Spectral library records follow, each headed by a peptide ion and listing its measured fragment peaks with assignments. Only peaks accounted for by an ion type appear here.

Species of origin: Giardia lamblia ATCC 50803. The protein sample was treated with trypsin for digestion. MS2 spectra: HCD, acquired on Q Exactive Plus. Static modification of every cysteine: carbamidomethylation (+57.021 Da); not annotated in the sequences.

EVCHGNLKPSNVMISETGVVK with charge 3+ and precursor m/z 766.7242
173.1286  48 "y3++"
201.1232  97 "a2"
229.1183  39 "b2"
246.1808  40 "y2"
299.1341  22 "PSN internal"
398.2033  35 "PSNV internal"
503.3171  16 "y5"
668.3272  31 "b12++"
672.3407  19 "y13-NH3++"
679.2670  18 "b6-H2O"
680.8619  30 "y13++"
690.6864  19 "y19+++"
697.2772  22 "b6"
719.3943  89 "y7"
760.7232  66 "precursor-H2O+++"
792.3436  32 "b7-H2O"
810.3542  59 "b7"
832.4791  86 "y8"
886.9816  21 "y17++"
938.4498  43 "b8"
955.5129  30 "y18++"
963.5194  100 "y9"
1035.5148  15 "b9"
1036.5262  16 "b9 iso1"
1062.5790  24 "y10"
1176.6271  25 "y11"
1360.7130  65 "y13"
Probability: 99%

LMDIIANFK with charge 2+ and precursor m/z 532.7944
84.0813  3 "K-NH3 immonium"
86.0970  100 "L/I immonium"
87.0558  3 "N immonium"
88.0397  2 "D immonium"
104.0531  5 "M immonium"
120.0809  13 "F immonium"
129.1024  5 "y1-H2O"
130.0861  2 "y1-NH3"
147.1131  3 "y1"
217.1369  23 "a2"
245.1314  5 "b2"
294.1818  3 "y2"
298.2121  3 "IIA internal"
299.1727  2 "IAN internal"
342.2021  3 "DII internal"
360.1585  8 "b3"
391.1967  1 "y3-NH3"
408.2253  4 "y3"
476.2491  2 "y8++"
479.2620  8 "y4"
592.3449  6 "y5"
688.4110  1 "y6-NH3"
705.4311  3 "y6"
820.4581  12 "y7"
951.4991  3 "y8"
Probability: 99%

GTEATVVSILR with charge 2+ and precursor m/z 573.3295
84.0449  7 "E-H2O immonium"
86.0969  100 "L/I immonium"
102.0553  37 "E immonium"
112.0872  2 "R-NH3 immonium"
131.0816  24 "a2"
141.0658  40 "b2-H2O"
158.0919  2 "y1-NH3"
159.0763  32 "b2"
173.0917  5 "AT internal"
173.1280  12 "TV-CO internal"
175.1188  24 "y1"
183.0765  2 "EA-H2O internal"
201.0865  12 "EA internal"
201.1231  13 "TV internal"
203.1020  2 "TE-CO internal"
213.0861  2 "TE-H2O internal"
231.0981  4 "TE internal"
270.1079  39 "b3-H2O"
271.1759  7 "y2-NH3"
284.1232  7 "TEA-H2O internal"
288.1185  19 "b3"
288.2024  10 "y2"
302.1331  5 "TEA internal"
331.1616  2 "a4"
341.1459  10 "b4-H2O"
359.1559  7 "b4"
401.2870  8 "y3"
420.7676  6 "y8-H2O++"
442.1927  13 "b5-H2O"
460.2036  2 "b5"
488.3182  48 "y4"
535.8162  2 "y10-H2O++"
541.2622  11 "b6-H2O"
564.3243  4 "precursor-H2O++"
587.3873  78 "y5"
686.4550  48 "y6"
787.5021  70 "y7"
840.5281  7 "y8-H2O"
858.5396  44 "y8"
969.5690  5 "y9-H2O"
987.5828  16 "y9"
Probability: 99%